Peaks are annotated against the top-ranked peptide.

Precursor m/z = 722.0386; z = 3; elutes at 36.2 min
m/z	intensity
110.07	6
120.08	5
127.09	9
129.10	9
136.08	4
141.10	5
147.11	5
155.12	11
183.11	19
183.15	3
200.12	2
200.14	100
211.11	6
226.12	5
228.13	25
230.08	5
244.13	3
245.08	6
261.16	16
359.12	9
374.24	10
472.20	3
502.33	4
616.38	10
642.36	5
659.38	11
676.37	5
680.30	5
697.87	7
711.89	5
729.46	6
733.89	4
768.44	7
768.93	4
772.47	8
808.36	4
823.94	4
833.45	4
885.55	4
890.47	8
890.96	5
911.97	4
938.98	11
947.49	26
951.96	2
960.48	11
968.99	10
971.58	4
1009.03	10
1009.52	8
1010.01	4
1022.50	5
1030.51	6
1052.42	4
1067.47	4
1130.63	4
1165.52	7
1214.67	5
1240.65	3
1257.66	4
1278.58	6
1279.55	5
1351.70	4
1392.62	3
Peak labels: no ion series assigned
Candidate sequences: no confident match
Neutral mass: 2163.094 Da

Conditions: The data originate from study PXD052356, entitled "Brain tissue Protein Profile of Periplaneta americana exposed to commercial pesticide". The sample was taken from Periplaneta americana. enzyme=trypsin. The mass spectrometer used was Q Exactive, with HCD as the fragmentation method.